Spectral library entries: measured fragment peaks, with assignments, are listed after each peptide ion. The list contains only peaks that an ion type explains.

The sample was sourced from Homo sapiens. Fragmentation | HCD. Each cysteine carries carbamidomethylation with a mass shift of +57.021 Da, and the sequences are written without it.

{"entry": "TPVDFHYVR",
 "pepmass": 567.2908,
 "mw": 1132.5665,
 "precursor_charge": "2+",
 "mz": [110.072,120.081,136.076,169.134,171.113,175.120,197.129,199.108,274.188,280.165,285.137,298.177,312.155,413.206,437.251,516.767,574.311,721.379,836.406,935.476,1032.527],
 "i": [19,23,16,35,39,42,12,26,10,13,8,12,19,12,36,12,52,93,100,46,8],
 "ann": ["immonium H","immonium F","immonium Y","PV-CO internal","a2","y1","PV internal","b2","y2","b3-H2O","FH internal","b3","PVD internal","b4","y3","y8²⁺","y4","y5","y6","y7","y8"]}
ID confidence: secure, 99%

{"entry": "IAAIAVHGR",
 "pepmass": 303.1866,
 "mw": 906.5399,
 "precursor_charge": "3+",
 "mz": [110.071,115.087,143.081,143.118,157.133,171.113,175.119,185.103,185.128,195.087,232.140,234.637,237.135,256.165,270.156,308.171,326.697,352.172,362.216,369.199,397.734,451.239,468.267,522.279,539.304,635.361,652.388,723.425],
 "i": [6,7,5,4,41,1,9,13,22,2,13,7,3,17,14,5,13,7,4,38,3,2,37,5,100,1,21,2],
 "ann": ["immonium H","AA-CO internal","AA internal","AV-CO internal","a2","AV internal","y1","y3²⁺","b2","HG internal","y2","y4²⁺","VH internal","b3","y5²⁺","AVH internal","y6²⁺","y3-NH3","y7²⁺","y3","y8²⁺","y4-NH3","y4","y5-NH3","y5","y6-NH3","y6","y7"]}
ID confidence: secure, 99%